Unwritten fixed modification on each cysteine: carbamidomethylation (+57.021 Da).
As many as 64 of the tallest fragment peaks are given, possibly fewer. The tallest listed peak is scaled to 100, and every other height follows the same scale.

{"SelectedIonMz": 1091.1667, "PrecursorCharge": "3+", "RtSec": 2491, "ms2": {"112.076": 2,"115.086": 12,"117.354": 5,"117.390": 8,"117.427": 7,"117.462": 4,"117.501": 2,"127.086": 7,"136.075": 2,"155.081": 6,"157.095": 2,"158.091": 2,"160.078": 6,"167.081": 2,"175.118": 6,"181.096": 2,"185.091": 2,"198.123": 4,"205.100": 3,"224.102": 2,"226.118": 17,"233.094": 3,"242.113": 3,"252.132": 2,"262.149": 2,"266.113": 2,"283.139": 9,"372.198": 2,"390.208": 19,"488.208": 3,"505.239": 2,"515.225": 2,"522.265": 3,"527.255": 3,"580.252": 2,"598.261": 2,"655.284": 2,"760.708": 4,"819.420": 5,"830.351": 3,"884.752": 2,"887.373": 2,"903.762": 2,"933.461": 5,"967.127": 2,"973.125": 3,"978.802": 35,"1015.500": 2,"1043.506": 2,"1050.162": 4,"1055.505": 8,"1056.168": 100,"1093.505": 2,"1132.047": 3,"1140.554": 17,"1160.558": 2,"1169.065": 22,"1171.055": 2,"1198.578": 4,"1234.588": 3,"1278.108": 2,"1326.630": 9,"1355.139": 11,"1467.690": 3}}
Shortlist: no peptide assigned

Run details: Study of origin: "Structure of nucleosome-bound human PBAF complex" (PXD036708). Material from Homo sapiens was analysed. The sample: strain: Expi293F; material: purified recombinant PBAF complex bound to acetylated nucleosome; treatment: DSS cross-linking with ADP-BeF3. The peptides come from proteins digested with trypsin. Instrument: Q Exactive; fragmentation: HCD.